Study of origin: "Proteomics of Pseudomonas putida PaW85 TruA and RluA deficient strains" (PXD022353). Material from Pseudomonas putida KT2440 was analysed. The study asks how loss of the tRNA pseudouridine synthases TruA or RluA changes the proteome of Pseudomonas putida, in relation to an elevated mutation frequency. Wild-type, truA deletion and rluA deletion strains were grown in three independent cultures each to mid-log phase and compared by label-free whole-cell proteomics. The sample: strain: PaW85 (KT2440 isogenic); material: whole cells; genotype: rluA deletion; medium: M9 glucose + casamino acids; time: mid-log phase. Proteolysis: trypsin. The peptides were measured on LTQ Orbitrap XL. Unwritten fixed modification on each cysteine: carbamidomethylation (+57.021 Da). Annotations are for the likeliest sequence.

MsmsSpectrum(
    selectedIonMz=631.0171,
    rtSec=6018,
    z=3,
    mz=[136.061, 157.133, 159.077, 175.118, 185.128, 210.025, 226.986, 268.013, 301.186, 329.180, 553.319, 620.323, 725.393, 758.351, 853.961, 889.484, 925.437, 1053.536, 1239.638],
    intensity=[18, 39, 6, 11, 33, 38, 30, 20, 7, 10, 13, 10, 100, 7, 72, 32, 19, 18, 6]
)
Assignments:
y1 +R: 175.118
y4 +IQH: 553.319
y7 +QED: 925.437
y8 +K: 1053.536
y10 +SV: 1239.638
y10^2: 620.323
y12^2 +PL: 725.393
y15^2 +SGL: 853.961
y16^2 +A: 889.484
b2 +IA: 185.128
b4 +SG: 329.180
a2: 157.133
a4: 301.186
internal AS: 159.077
Plausible peptides:
* IASGLPLSVKQEDIQHR [99%]
PTMs: none
Monoisotopic mass: 1890.0323 Da
Source protein: Biotin carboxylase (pycA, Q88C36)
Residues: 313-329